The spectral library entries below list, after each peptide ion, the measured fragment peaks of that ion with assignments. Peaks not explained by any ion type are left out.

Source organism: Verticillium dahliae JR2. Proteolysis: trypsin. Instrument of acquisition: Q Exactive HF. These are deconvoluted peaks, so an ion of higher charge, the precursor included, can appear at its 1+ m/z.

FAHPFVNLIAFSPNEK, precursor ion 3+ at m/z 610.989
129.102	24	y1-H2O
130.087	5	y1-NH3
147.113	5	y1
191.118	11	a2
200.140	4	int. NL-CO
212.103	13	int. PN
217.133	5	int. PF-CO
219.113	3	b2
228.136	3	int. NL
235.119	4	int. HP
245.129	4	int. PF
258.145	4	y2-H2O
276.158	4	y2
299.134	3	int. SPN
341.145	16	int. PNE
344.198	7	int. PFV
356.173	34	b3
373.173	4	y3-NH3
390.199	12	y3
428.178	5	int. SPNE
458.239	12	int. PFVN
469.240	5	y4-H2O
470.223	10	y4-NH3
487.251	83	y4
556.279	3	y5-H2O
571.325	12	int. PFVNL
574.284	46	y5
600.292	12	b5
671.366	4	a6
699.359	21	b6
721.350	36	y6
785.409	5	a7
792.391	100	y7
813.405	96	b7
905.467	15	y8
926.487	81	b8
Confidence: 0.99

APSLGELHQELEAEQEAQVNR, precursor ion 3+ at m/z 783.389
169.098	30	b2
173.129	7	int. SL-CO
175.119	22	y1
185.092	11	int. PS
201.087	9	int. EA
201.124	13	int. SL
238.119	13	b3-H2O
240.099	10	int. QE-H2O
256.129	27	b3
258.108	11	int. QE
289.163	11	y2
369.214	7	b4
388.230	38	y3
516.291	26	y4
587.326	100	y5
652.828	9	b12²⁺
716.367	85	y6
827.397	13	y7-NH3
844.428	92	y7
956.447	8	y8-NH3
973.469	61	y8
1044.505	72	y9
1062.520	7	b10
1090.535	11	y19²⁺
1173.551	43	y10
1286.619	26	y11
1304.633	13	b12
1415.663	24	y12
1543.730	12	y13
Confidence: 0.99

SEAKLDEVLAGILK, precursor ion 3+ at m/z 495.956
129.103	90	y1-H2O
130.087	18	y1-NH3
147.113	10	y1
189.087	42	a2
200.140	15	int. AK
217.082	17	b2
242.151	60	int. LAG
260.198	61	y2
355.236	18	int. LAGI
430.304	17	y4
501.340	100	y5
529.299	14	b5
557.296	12	b11²⁺
614.424	76	y6
644.326	10	b6
773.367	56	b7
872.441	14	b8
Confidence: 0.99

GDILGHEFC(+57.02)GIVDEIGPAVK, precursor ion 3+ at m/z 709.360
147.113	8	y1
155.082	5	int. GP
169.097	12	int. PA
187.108	6	int. VD-CO
195.087	6	int. GH
215.103	11	int. VD
226.119	16	int. GPA
229.119	4	int. DI
245.077	9	int. DE
246.181	11	y2
268.165	8	int. IGP
286.141	11	b3
308.171	5	int. LGH
324.129	9	int. GHE
325.186	17	int. GPAV
344.145	8	int. VDE
414.272	39	y4
415.183	4	int. DEIG
437.216	6	int. LGHE
471.293	77	y5
565.308	5	a6
584.376	43	y6
593.306	13	b6
695.412	10	y7-H2O
713.420	33	y7
722.348	21	b7
828.447	100	y8
841.421	4	a8
869.414	20	b8
927.517	71	y9
1029.442	18	b9
1068.454	3	b10-H2O
1086.467	97	b10
1097.621	10	y11
1171.555	26	a11
1199.550	53	b11
1298.627	3	b12
Confidence: 0.99